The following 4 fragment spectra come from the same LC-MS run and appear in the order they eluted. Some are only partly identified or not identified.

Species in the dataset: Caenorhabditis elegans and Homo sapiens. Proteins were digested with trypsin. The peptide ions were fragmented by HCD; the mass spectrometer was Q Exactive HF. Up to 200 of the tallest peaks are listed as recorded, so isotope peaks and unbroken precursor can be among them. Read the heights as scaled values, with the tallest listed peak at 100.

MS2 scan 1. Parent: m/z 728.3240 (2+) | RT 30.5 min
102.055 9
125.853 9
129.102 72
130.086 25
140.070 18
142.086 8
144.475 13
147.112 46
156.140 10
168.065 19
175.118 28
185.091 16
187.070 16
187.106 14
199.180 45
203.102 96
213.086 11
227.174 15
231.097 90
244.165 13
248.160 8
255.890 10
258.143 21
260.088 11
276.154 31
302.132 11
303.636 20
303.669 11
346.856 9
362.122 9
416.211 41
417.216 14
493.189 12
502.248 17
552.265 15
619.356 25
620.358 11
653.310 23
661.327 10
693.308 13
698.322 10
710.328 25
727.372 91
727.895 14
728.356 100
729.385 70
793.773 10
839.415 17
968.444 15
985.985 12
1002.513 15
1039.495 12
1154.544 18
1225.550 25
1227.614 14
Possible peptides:
1. TEADAEK[Carboxymethyl]TFEEK [favoured, 75%]
Annotation:
203.102  a2
231.097  b2
129.102  y1-H2O
147.112  y1
276.154  y2
1225.550  y10
130.086  y1-NH3
653.310  y5
258.143  y2-H2O
1154.544  y9
839.415  y6
187.070  int(AD)
552.265  y4
968.444  y7
1039.495  y8
213.086  b2-H2O
302.132  b3
102.055  E immonium

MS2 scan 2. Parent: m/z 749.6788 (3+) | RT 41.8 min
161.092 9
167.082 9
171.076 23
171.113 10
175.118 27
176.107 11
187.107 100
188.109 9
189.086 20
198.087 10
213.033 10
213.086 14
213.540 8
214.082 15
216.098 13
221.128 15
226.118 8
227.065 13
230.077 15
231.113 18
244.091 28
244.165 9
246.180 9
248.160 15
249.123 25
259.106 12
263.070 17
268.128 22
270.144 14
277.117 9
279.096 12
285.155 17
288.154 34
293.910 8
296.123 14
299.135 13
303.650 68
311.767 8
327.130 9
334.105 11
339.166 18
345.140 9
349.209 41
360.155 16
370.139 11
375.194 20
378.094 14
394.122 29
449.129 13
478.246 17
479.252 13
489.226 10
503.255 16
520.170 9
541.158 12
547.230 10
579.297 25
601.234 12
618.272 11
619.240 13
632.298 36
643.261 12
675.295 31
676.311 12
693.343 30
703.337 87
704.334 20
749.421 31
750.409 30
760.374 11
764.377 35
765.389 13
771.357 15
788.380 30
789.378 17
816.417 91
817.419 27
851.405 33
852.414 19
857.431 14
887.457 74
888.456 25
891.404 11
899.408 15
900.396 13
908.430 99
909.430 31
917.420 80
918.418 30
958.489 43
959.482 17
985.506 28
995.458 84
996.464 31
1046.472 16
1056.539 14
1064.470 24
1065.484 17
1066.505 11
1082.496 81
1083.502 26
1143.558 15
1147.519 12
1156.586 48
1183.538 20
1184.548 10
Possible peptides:
1. TK[Carboxymethyl]SENGLEFTSSGSANTETTK [favoured, 70%]
Annotation:
908.430  y9
995.458  y10
1082.496  y11
917.420  b8
349.209  y3
764.377  y7
288.154  b2
851.405  y8
909.430  y9 13C
675.295  b6
996.464  y10 13C
693.343  y6
918.418  b8 13C
788.380  b7
1083.502  y11 13C
579.297  y5
375.194  b3
1183.538  y12
852.414  y8 13C
231.113  y4-NH3++
789.378  b7 13C
478.246  y4
285.155  int(NGL)
1046.472  b9-H2O
248.160  y2
899.408  b8-H2O
771.357  b7-NH3
270.144  b2-H2O
216.098  int(GSA)
900.396  b8-NH3
676.311  y6-NH3
1147.519  b10-H2O
618.272  b5
891.404  y9-NH3
198.087  int(GSA-H2O)
1184.548  y12 13C
489.226  y10-H2O++
345.140  int(NTE)
327.130  int(NTE-H2O)

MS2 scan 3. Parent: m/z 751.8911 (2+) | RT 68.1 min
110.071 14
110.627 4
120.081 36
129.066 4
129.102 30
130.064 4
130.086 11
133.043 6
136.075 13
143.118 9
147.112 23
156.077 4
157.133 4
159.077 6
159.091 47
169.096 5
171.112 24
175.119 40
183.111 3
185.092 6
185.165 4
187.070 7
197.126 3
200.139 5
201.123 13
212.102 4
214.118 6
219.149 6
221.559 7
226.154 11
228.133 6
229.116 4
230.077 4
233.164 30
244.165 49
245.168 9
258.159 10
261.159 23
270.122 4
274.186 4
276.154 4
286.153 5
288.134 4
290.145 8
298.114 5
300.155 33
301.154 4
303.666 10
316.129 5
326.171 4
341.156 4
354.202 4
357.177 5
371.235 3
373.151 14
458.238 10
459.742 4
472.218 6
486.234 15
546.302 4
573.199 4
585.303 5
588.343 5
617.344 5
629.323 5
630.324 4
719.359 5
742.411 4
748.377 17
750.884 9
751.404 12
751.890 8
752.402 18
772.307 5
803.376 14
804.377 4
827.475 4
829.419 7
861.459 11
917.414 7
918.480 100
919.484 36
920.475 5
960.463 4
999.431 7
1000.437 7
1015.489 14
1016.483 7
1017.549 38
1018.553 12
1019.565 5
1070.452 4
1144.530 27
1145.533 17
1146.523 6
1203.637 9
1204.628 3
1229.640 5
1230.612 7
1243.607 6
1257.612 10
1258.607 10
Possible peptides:
1. LGEWVGLC[Carbamidomethyl]K[Carbamidomethyl]IDR [favoured, 75%]
Annotation:
918.480  y7
159.091  W immonium
175.119  y1
1017.549  y8
919.484  y7 13C
300.155  b3
171.112  b2
748.377  y5
486.234  b4
373.151  int(GEW)
1018.553  y8 13C
861.459  y6
458.238  a4
1203.637  y9
143.118  a2
751.890  parent++
290.145  y2
472.218  int(GEWV)
133.043  C(cam) immonium
585.303  b5
588.343  y4
1019.565  y8 13C2
459.742  y7++

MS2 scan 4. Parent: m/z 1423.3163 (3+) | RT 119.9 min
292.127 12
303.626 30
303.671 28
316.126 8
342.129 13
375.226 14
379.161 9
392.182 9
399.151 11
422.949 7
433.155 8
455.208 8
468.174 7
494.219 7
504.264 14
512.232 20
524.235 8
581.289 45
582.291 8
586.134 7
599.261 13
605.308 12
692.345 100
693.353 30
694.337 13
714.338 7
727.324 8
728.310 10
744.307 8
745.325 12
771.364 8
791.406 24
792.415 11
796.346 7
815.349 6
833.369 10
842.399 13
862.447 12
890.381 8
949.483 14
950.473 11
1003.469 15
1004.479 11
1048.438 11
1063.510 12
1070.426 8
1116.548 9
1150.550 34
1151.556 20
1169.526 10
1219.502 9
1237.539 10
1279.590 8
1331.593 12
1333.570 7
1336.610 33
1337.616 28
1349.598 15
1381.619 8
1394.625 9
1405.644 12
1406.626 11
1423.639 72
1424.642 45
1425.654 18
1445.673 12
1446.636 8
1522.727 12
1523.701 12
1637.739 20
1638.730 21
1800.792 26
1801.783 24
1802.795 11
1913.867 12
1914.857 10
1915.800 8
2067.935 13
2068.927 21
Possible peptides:
1. NTTGIEESTDGMILGPEDLSYQIYDVSGESNSAVSTEDLK picked at isotope +3 [probable, 85%]
2. NTTGIEESTDGMILGPEDLSYQ[Deamidated]IYDVSGESNSAVSTEDLK picked at isotope +2 [outside chance, 5%]
Chemical formula: C179H282N44O74S | Monoisotopic mass: 4263.9377 Da | Share of listed intensity explained: 55% | Source protein: La-related protein 4 (LARP4, Q71RC2) | Species: Homo sapiens | Residues whose order the peaks leave open: N1-E7, S8-D10, G11-I13, L14-Q22, V26-S27, D38-K40
Annotation (top candidate):
692.345  y6
1150.550  y11
1336.610  y13
693.353  y6 13C
1337.616  y13 13C
1800.792  y17
1801.783  y17 13C
791.406  y7
1638.730  y16 13C
1637.739  y16
1151.556  y11 13C
1349.598  b13
504.264  y4
949.483  y9
375.226  y3
599.261  b6-NH3
342.129  int(PED)
1063.510  y10
1522.727  y15
605.308  y5
1331.593  b13-H2O
1405.644  y14-H2O
1913.867  y18
292.127  int(YQ)
862.447  y8
745.325  b7
1445.673  b14-NH3
1406.626  y14-NH3
1048.438  b10
399.151  int(GPED)
1802.795  y17 13C2
792.415  y7 13C
1914.857  y18 13C
728.310  b7-NH3
379.161  int(SYQ)
1279.590  y12
433.155  int(ESTD)
455.208  int(PEDL)
727.324  b7-H2O
815.349  b8-NH3